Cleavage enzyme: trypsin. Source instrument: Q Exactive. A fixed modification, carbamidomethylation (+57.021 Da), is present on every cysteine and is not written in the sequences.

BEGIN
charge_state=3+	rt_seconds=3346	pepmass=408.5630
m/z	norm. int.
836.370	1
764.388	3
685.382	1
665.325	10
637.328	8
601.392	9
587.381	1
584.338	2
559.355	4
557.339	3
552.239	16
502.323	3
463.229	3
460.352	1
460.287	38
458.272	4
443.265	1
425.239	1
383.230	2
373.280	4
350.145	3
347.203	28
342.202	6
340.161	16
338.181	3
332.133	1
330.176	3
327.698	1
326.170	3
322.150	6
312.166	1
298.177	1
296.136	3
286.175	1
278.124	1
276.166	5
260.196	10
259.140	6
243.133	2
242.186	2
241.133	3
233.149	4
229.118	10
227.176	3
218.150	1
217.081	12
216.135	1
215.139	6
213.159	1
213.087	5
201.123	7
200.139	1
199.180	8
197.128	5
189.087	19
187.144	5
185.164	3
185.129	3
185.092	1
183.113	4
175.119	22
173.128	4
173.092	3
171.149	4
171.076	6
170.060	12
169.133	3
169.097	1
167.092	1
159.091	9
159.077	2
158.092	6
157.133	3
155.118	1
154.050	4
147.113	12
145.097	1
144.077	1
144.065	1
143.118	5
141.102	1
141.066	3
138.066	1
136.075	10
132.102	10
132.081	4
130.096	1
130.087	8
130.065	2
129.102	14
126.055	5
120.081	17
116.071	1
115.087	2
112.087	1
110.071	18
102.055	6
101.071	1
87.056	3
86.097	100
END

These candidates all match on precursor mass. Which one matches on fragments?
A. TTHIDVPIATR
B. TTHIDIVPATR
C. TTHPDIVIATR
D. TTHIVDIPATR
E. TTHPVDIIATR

C fits best.

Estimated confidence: near certain, 99%
Explained peaks: 86.097 [imm. L/I], 110.071 [imm. H], 112.087 [imm. R-NH3], 145.097 [int. AT-CO], 157.133 [int. IA-CO], 158.092 [y1-NH3], 173.092 [int. AT], 175.119 [y1], 185.092 [b2-H2O], 185.129 [int. IA], 185.164 [int. IV-CO], 201.123 [int. DI-CO], 213.087 [int. PD], 213.159 [int. IV], 229.118 [int. DI], 259.140 [y2-NH3], 276.166 [y2], 286.175 [int. IAT], 312.166 [a3], 322.150 [b3-H2O], 326.170 [int. PDI], 330.176 [y3-NH3], 340.161 [b3], 347.203 [y3], 350.145 [int. HPD], 425.239 [int. PDIV], 443.265 [y4-NH3], 460.287 [y4], 463.229 [int. HPDI], 552.239 [b5], 559.355 [y5], 637.328 [a6], 665.325 [b6], 764.388 [b7]